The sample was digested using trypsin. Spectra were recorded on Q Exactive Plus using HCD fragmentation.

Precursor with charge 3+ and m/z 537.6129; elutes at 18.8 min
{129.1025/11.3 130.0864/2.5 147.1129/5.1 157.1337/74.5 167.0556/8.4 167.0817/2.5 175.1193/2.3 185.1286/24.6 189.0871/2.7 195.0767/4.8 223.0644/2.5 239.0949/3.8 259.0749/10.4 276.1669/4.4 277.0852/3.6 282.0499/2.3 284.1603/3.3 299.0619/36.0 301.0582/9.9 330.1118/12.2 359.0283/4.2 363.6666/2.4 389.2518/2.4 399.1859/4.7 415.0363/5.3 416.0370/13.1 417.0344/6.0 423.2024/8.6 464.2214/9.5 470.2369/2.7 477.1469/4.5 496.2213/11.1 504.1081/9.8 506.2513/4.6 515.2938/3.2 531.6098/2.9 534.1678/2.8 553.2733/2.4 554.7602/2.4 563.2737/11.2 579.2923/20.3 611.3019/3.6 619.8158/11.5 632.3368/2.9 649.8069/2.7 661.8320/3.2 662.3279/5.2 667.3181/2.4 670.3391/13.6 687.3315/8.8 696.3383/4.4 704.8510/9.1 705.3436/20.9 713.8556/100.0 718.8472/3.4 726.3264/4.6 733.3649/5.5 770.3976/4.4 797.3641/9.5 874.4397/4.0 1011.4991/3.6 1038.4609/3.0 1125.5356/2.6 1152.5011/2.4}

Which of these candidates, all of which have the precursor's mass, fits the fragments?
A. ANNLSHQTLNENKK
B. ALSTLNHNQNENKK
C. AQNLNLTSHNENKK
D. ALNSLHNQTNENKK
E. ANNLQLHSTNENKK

B = ALSTLNHNQNENKK. Matched b and y ions by option: 4 for A, 13 for B, 4 for C, 6 for D and 4 for E.

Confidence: 99%
Interpreted peaks: {"y1": 147.1129, "y3": 389.2518, "y5": 632.3368, "y7": 874.4397, "y8": 1011.4991, "y8(2+)": 506.2513, "y9": 1125.5356, "y9(2+)": 563.2737, "y10(2+)": 619.8158, "y11(2+)": 670.3391, "y12(2+)": 713.8556, "y13(2+)": 770.3976, "b2": 185.1286, "y1-H2O": 129.1025, "y1-NH3": 130.0864, "y9-NH3(2+)": 554.7602, "y10-NH3(2+)": 611.3019, "y11-NH3(2+)": 661.8320, "y12-H2O(2+)": 704.8510, "y12-NH3(2+)": 705.3436, "a2": 157.1337, "precursor-H2O(3+)": 531.6098, "internal-ST": 189.0871}